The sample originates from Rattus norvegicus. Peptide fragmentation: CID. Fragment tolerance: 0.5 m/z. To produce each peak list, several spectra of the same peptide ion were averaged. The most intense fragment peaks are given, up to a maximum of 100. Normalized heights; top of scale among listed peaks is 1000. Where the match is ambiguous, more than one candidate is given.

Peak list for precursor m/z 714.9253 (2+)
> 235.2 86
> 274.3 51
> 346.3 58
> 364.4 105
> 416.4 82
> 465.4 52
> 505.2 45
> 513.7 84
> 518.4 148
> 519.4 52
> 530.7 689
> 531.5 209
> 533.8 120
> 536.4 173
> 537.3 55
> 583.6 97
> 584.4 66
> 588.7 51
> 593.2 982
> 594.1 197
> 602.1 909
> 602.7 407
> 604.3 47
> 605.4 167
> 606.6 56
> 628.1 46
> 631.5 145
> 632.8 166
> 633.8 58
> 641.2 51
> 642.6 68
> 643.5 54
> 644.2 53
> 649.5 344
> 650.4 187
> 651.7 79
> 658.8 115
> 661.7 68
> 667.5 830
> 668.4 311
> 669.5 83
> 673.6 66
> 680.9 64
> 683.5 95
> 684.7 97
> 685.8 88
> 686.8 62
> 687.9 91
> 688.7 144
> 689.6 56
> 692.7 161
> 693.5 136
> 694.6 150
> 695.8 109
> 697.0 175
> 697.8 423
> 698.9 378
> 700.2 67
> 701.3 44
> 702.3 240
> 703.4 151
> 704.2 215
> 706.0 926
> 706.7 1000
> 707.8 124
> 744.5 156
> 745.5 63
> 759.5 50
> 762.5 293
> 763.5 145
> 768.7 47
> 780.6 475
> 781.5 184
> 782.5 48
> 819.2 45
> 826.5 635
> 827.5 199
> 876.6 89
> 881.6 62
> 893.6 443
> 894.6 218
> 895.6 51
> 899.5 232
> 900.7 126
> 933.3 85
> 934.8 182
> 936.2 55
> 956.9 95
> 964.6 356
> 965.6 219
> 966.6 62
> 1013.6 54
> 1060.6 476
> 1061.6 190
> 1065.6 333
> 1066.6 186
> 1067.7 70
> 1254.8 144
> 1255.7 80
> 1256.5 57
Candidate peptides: {"LLHTALLHNQIR": 0.99}
PTMs: none; Chemical formula: C64H109N21O16; Calculated mass: 1427.8361 Da; Share of listed intensity explained: 43%; Backbone bonds with an ion: 9 of 11; Residues whose order the peaks leave open: Q10-I11
Annotated peaks: 346.3 b_3-H2O | 364.4 b_3 | 416.4 y_3 | 465.4 b_4 | 518.4 b_5-H2O | 519.4 b_5-H2O M+1 | 536.4 b_5 | 537.3 b_5 M+1 | 602.1 y_10++ | 631.5 b_6-H2O | 649.5 b_6 | 650.4 b_6 M+1 | 667.5 y_5 | 668.4 y_5 M+1 | 706.0 precursor-H2O++ | 744.5 b_7-H2O | 745.5 b_7-H2O M+1 | 762.5 b_7 | 763.5 b_7 M+1 | 780.6 y_6 | 781.5 y_6 M+1 | 876.6 y_7-NH3 | 881.6 b_8-H2O | 893.6 y_7 | 894.6 y_7 M+1 | 899.5 b_8 | 964.6 y_8 | 965.6 y_8 M+1 | 1013.6 b_9 | 1065.6 y_9 | 1066.6 y_9 M+1 | 1254.8 b_11 | 1255.7 b_11 M+1